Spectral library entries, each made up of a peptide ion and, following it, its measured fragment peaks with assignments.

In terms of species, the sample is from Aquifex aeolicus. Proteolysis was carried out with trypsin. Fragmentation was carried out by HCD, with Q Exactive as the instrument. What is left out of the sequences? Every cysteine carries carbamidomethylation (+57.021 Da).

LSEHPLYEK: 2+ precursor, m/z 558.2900
173.128 <111> (a2+),
175.119 <78>,
183.113 <70> (b2-H2O+),
183.150 <119> (internal PL-CO),
185.165 <138>,
187.588 <80>,
188.429 <74>,
201.124 <132> (b2+),
211.144 <133> (internal PL),
221.104 <91>,
241.114 <71>,
258.145 <176> (y2-H2O+),
267.109 <132> (internal EH),
276.155 <119> (y2+),
299.173 <94>,
312.156 <104> (b3-H2O+),
329.477 <72>,
354.141 <134> (internal SEH),
363.188 <131>,
374.207 <101> (internal PLY),
393.710 <190> (y6++),
439.228 <281> (a4+),
451.241 <186>,
465.235 <92>,
467.223 <191> (b4+),
501.748 <272> (y8++),
649.355 <999> (y5+),
668.817 <75>,
677.362 <100> (b6+),
692.343 <91>,
706.328 <131>,
755.832 <87>,
768.398 <143> (y6-H2O+),
786.418 <194> (y6+),
819.419 <173>,
840.424 <187> (b7+),
856.397 <86>,
915.454 <92> (y7+),
969.477 <109> (b8+),
1002.487 <260> (y8+)
Match confidence: firm

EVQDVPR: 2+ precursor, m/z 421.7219
175.119 <561> (y1+),
183.113 <805>,
201.124 <792> (a2+),
202.726 <222>,
204.135 <319>,
244.167 <225>,
249.159 <698>,
272.171 <841> (y2+),
274.717 <254>,
298.662 <402> (y5-H2O++),
302.410 <236>,
343.183 <274>,
371.239 <559> (y3+),
413.611 <253>,
486.268 <999> (y4+),
564.234 <424>,
574.168 <330>,
595.220 <257>,
597.296 <360> (y5-NH3+),
614.330 <848> (y5+),
858.486 <306>
Match confidence: firm

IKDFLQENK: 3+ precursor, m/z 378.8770
175.119 <51>,
185.165 <633>,
209.092 <99>,
213.160 <170>,
226.118 <230>,
235.108 <122>,
244.129 <123> (y2-NH3+),
255.114 <121>,
260.197 <93>,
261.155 <278> (y2+),
263.103 <78>,
272.678 <533>,
285.156 <125>,
293.223 <69>,
295.189 <179>,
301.814 <145>,
317.218 <123>,
339.203 <54> (b3-H2O+),
357.213 <100> (b3+),
372.188 <235> (y3-H2O+),
390.199 <205> (y3+),
398.236 <61>,
419.191 <271>,
425.277 <172>,
428.253 <88>,
445.277 <137>,
476.285 <213> (a4+),
483.224 <56>,
500.246 <192> (y4-H2O+),
501.231 <552> (y4-NH3+),
502.757 <122> (y8-NH3++),
504.283 <180> (b4+),
511.267 <100> (y8++),
518.259 <206> (y4+),
544.345 <999>,
631.341 <51> (y5+),
632.338 <56>,
657.429 <466>,
778.409 <60> (y6+),
893.439 <103> (y7+)
Match confidence: firm